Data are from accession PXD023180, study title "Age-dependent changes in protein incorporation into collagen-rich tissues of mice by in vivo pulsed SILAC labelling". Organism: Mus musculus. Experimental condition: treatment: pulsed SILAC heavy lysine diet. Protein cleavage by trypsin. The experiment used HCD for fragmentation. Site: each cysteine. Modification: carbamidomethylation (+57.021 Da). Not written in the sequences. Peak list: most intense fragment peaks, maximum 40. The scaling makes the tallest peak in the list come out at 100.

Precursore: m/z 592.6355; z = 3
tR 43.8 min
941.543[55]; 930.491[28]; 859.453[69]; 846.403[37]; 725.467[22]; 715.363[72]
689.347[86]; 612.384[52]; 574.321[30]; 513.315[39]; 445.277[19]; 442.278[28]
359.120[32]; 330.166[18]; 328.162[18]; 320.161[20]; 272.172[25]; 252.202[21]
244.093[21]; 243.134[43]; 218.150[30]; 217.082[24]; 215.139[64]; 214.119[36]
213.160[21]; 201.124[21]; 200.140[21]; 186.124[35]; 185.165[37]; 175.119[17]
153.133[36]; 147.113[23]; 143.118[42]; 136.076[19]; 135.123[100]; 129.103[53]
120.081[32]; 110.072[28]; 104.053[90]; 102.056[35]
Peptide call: KNLTEEMAGLDENIAK - confident
Modifications: none
Formula: C74H126N20O28S
Bond coverage: 8 of 15
Observed mass: 1774.885 Da
What each peak is: {"102.056": "imm E", "104.053": "imm M", "129.103": "y1-H2O", "147.113": "y1", "200.140": "y2-H2O", "201.124": "y2-NH3", "218.150": "y2", "359.120": "int(DEN)", "445.277": "y4", "574.321": "y5", "689.347": "y6", "715.363": "b6", "846.403": "b7", "859.453": "y8", "930.491": "y9"}